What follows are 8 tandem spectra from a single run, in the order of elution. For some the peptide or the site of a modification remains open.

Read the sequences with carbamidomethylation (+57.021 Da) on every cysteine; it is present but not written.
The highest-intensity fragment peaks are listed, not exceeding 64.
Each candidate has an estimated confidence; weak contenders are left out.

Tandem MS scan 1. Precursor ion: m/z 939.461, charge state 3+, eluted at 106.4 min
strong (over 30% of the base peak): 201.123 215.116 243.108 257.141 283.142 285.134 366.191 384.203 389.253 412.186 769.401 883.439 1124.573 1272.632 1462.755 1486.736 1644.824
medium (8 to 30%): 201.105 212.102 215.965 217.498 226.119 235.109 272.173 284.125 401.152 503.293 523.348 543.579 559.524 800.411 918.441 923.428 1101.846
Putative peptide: GGQASTTSLGSPGAGTSQFQINHENTLR, 0.90
Fragment annotation:
* 389.253 = y3
* 503.293 = y4
* 769.401 = y6
* 883.439 = y7
* 1124.573 = y9
* 1486.736 = y12
* 1644.824 = y14
* 243.108 = b3
* 215.116 = a3
* 226.119 = int PGA
* 283.142 = int PGAG

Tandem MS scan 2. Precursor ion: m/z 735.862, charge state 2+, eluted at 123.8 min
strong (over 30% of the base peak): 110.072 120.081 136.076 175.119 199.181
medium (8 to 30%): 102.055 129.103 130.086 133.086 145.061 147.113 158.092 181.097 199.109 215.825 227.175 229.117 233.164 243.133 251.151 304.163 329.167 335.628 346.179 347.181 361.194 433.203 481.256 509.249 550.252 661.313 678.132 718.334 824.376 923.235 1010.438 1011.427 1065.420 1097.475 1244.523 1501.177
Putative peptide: LLFSGEYVEEER, 0.99
Fragment annotation:
* 175.119 = y1
* 304.163 = y2
* 433.203 = y3
* 661.313 = y5
* 824.376 = y6
* 1010.438 = y8
* 1097.475 = y9
* 1244.523 = y10
* 227.175 = b2
* 158.092 = y1-17
* 199.181 = a2
* 145.061 = int SG
* 229.117 = int VE
* 102.055 = immonium E
* 120.081 = immonium F
* 136.076 = immonium Y

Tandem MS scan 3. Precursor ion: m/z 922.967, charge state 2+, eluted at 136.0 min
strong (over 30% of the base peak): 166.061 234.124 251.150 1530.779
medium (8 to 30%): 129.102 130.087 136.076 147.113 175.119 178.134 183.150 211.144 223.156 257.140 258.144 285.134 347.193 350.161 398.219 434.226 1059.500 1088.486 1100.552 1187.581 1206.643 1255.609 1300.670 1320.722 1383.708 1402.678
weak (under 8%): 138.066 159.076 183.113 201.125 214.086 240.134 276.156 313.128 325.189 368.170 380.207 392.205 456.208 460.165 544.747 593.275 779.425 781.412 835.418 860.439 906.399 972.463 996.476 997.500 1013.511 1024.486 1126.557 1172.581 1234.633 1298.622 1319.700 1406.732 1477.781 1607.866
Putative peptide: none found

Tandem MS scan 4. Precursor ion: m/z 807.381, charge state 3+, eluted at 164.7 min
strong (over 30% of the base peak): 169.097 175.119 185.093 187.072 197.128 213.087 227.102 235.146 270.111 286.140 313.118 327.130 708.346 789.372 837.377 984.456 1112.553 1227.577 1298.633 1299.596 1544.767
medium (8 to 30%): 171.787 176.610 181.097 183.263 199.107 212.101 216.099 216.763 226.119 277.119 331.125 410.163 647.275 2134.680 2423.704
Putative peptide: PDGGTYVGEFVADKFEGQGQYR, 0.99
Fragment annotation:
* 175.119 = y1
* 708.346 = y6
* 984.456 = y8
* 1112.553 = y9
* 1227.577 = y10
* 1544.767 = y13
* 213.087 = b2
* 270.111 = b3
* 327.130 = b4
* 410.163 = b5-18
* 185.093 = a2
* 187.072 = int GE
* 216.099 = int GGT
* 277.119 = int EF
* 286.140 = int VGE
* 331.125 = int DGGT

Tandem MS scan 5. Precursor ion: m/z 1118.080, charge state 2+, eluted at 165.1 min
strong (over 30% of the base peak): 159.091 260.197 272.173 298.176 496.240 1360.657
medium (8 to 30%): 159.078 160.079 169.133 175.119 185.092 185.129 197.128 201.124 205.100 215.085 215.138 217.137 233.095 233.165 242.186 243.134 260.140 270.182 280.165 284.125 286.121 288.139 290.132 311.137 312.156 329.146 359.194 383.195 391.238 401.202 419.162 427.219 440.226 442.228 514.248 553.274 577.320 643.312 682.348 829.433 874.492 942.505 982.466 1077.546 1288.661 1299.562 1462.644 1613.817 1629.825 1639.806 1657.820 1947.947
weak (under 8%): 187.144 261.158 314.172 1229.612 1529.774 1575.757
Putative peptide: MTADLFIERPADPVTWMIK isolated at M+1, 0.90
Fragment annotation:
* 260.197 = y2
* 391.238 = y3
* 577.320 = y4
* 874.492 = y7
* 233.095 = b2
* 419.162 = b4
* 1077.546 = b9
* 1360.657 = b12
* 1657.820 = b15
* 242.186 = y2-18
* 215.085 = b2-18
* 286.121 = b3-18
* 1639.806 = b15-18
* 205.100 = a2
* 1629.825 = a15
* 280.165 = int PVT-18
* 284.125 = int PAD
* 298.176 = int PVT
* 312.156 = int DPV
* 383.195 = int ADPV
* 401.202 = int TADL
* 440.226 = int RPAD
* 159.091 = immonium W

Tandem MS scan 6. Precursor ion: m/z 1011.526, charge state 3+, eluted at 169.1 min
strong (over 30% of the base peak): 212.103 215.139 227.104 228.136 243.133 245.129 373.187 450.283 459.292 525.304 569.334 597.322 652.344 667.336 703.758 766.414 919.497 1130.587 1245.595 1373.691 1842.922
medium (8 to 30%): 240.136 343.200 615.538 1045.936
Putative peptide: LPESGLPFQLGYVGTVQDTYTLSDFKR isolated at M+1, 0.60
Fragment annotation:
* 450.283 = y3
* 652.344 = y5
* 1130.587 = y9
* 1245.595 = y10
* 1373.691 = y11
* 597.322 = b6
* 569.334 = a6
* 373.187 = int PFQ

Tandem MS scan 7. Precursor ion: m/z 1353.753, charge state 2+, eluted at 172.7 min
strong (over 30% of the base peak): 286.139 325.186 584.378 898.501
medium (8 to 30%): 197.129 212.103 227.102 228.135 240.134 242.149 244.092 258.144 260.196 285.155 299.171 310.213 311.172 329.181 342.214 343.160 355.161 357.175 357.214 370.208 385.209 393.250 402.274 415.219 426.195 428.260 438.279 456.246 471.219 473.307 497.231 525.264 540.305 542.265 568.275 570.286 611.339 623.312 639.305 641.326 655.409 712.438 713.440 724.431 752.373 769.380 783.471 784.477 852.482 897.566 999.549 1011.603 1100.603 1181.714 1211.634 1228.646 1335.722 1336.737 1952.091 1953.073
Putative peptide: N(deam)GIVAAGGLPVLTEALQTTPEQAAAALK isolated at M+1, 0.90
Fragment annotation:
* 260.196 = y2
* 402.274 = y4
* 473.307 = y5
* 898.501 = y9
* 999.549 = y10
* 1100.603 = y11
* 1228.646 = y12
* 1952.091 = y19
* 286.139 = b3
* 385.209 = b4
* 456.246 = b5
* 641.326 = b8
* 1211.634 = y12-17
* 623.312 = b8-18
* 258.144 = a3
* 357.214 = a4
* 228.135 = int GGL
* 242.149 = int VAA
* 285.155 = int AAAA
* 299.171 = int VAAG
* 310.213 = int LPV
* 325.186 = int GGLP
* 355.161 = int PEQ
* 415.219 = int LTEA
* 540.305 = int PVLTE
* 568.275 = int PEQAAA
* 611.339 = int PVLTEA

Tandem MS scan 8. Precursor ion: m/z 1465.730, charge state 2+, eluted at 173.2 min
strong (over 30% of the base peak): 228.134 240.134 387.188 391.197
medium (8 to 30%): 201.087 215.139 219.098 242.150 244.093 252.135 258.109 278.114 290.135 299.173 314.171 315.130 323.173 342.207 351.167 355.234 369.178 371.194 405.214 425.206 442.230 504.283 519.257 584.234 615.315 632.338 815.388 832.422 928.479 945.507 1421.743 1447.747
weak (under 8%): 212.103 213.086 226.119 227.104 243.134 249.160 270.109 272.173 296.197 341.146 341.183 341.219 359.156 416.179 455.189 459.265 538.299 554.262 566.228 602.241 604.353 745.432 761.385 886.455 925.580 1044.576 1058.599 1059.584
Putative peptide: INYLQLEALVQAVTAADQTGEGGAEPAAE isolated at M+1, 0.75; or INYLQLEALVQ(deam)AVTAADQTGEGGAEPAAE, 0.05; or INYLQLEALVQAVTAADQ(deam)TGEGGAEPAAE, 0.05
Fragment annotation for the first candidate:
* 219.098 = y2
* 290.135 = y3
* 387.188 = y4
* 228.134 = b2
* 391.197 = b3
* 504.283 = b4
* 632.338 = b5
* 745.432 = b6
* 945.507 = b8
* 1058.599 = b9
* 201.087 = y2-18
* 369.178 = y4-18
* 615.315 = b5-17
* 928.479 = b8-17
* 215.139 = int LE-28
* 227.104 = int EP
* 240.134 = int PAA
* 242.150 = int LQ
* 243.134 = int LE
* 244.093 = int DQ
* 258.109 = int AAD
* 278.114 = int NY
* 299.173 = int VQA
* 314.171 = int LEA
* 315.130 = int ADQ
* 341.219 = int LVQ
* 355.234 = int LQL
* 359.156 = int TAAD
* 371.194 = int QLE
* 405.214 = int YLQ
* 416.179 = int ADQT
* 442.230 = int QLEA
* 519.257 = int NYLQ

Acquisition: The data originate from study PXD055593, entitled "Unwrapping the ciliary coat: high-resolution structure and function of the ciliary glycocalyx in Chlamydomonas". The sample comes from Chlamydomonas reinhardtii. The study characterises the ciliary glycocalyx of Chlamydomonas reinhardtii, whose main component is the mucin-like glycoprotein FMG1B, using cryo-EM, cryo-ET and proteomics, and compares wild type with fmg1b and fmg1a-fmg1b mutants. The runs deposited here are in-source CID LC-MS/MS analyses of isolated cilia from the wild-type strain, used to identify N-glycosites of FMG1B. The protein sample was treated with trypsin for digestion. Fragmentation was carried out by HCD, with Q Exactive HF as the instrument.